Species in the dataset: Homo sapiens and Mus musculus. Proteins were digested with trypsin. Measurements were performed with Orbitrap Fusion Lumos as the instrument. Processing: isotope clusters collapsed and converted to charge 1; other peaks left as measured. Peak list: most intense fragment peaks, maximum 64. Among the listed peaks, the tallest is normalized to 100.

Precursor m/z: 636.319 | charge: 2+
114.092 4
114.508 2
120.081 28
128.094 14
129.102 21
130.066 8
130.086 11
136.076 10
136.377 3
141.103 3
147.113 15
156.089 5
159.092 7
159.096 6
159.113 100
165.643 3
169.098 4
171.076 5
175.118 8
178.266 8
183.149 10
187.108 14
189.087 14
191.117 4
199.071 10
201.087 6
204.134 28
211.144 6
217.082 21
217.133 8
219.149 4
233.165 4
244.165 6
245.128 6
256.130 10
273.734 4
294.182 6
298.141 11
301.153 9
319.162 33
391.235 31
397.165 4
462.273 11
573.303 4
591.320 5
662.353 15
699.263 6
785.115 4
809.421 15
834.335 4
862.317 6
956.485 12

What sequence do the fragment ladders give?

The neutral mass of the precursor (m/z 636.319, 2+) is 1270.623 Da.

y ladder as read from the C-terminus, with water plus a proton (19.018) as the base:
y1 147.113: +128.095 = K
y2 294.182: +147.069 = F
y3 391.235: +97.053 = P
y4 462.273: +71.038 = A
y5 591.320: +129.047 = E
y6 662.353: +71.033 = A
y7 809.421: +147.068 = F
y8 956.485: +147.064 = F
Taking the last y ion from MH+ leaves 315.15 = a gap of unknown composition

That gives [gap 315.15]FFAEAPFK; these steps do not settle the rest.

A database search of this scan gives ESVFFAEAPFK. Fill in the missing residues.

315.15 Da is ESV, whose residues add up to 315.143.
Total: 1270.623 Da calculated, 1270.623 Da from the precursor.

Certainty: 0.99
Interpreted peaks:
120.081	Imm-F
129.102	y(1)-H2O
130.086	y(1)-NH3
147.113	y(1)
189.087	a(2)
199.071	b(2)-H2O
217.082	b(2)
294.182	y(2)
298.141	b(3)-H2O
391.235	y(3)
462.273	y(4)
573.303	y(5)-H2O
591.320	y(5)
662.353	y(6)
809.421	y(7)
956.485	y(8)